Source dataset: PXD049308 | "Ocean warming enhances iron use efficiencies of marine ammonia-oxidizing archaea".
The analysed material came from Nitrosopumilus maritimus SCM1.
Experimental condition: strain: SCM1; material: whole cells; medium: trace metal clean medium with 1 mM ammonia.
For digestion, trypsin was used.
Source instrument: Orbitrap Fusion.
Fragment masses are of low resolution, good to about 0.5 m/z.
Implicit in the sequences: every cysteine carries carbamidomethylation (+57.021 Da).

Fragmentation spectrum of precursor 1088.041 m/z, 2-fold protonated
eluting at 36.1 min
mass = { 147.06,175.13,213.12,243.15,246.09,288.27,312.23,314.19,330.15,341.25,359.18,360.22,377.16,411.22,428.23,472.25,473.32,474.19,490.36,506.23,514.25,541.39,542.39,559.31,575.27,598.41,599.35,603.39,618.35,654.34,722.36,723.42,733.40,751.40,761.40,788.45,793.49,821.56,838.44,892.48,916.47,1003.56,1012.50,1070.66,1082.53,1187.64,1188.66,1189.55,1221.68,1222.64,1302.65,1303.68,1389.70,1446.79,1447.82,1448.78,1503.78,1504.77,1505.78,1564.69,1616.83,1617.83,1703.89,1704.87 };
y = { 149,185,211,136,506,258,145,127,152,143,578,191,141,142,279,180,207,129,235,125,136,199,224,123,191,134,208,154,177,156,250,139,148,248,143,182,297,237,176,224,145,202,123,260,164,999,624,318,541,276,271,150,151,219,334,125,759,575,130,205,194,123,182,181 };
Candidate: MNILSIGGSDPSSGAGIQSDIR [very strong]
Mods: none
Intensity explained: 55%
Cleavages seen: 16 of 21
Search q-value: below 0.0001
Neutral mass: 2174.067 Da
Order taken from the database: M1-N2, P11-S12, G14-A15, G16-I17, S19-D20
Interpreted peaks:
175.13,y1
288.27,y2
490.36,y4
618.35,y5
788.45,y7
916.47,y9
1003.56,y10
1187.64,y12
1302.65,y13
1389.70,y14
1446.79,y15
1503.78,y16
1616.83,y17
1703.89,y18
246.09,b2
359.18,b3
559.31,b5
473.32,y4-NH3
341.25,b3-H2O
541.39,b5-H2O
542.39,b5-NH3
654.34,b6-H2O
472.25,b4 or y4-H2O
360.22,b3 isotope
1188.66,y12 isotope
1303.68,y13 isotope
1504.77,y16 isotope
1617.83,y17 isotope
1704.87,y18 isotope